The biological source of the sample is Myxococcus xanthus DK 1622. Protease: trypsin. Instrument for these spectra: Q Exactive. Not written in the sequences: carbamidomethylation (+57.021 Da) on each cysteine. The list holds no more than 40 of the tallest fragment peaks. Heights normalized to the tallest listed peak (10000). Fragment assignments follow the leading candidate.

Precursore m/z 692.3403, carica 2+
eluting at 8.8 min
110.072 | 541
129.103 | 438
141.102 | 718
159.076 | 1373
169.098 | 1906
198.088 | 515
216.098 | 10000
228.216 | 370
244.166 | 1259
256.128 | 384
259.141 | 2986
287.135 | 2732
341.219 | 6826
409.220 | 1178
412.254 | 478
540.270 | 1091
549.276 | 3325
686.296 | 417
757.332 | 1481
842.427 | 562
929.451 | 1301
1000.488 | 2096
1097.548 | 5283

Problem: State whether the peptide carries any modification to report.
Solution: No reportable modification.

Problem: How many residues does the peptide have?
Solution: Its length is 15 residues.

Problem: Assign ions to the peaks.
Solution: 244.166 -> y2 +PK; 341.219 -> y3 +P; 412.254 -> y4 +A; 842.427 -> y8; 929.451 -> y9 +S; 1000.488 -> y10 +A; 1097.548 -> y11 +P; 549.276 -> y11++; 159.076 -> b2 +TG; 216.098 -> b3 +G; 287.135 -> b4 +A; 129.103 -> y1-H2O; 540.270 -> y11-H2O++; 198.088 -> b3-H2O; 259.141 -> a4; 141.102 -> internal AP-CO; 169.098 -> internal AP; 256.128 -> internal PAS

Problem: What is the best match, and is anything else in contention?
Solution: TGGAPASTEEAAPPK 0.99

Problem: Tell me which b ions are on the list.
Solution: b2, b3 and b4.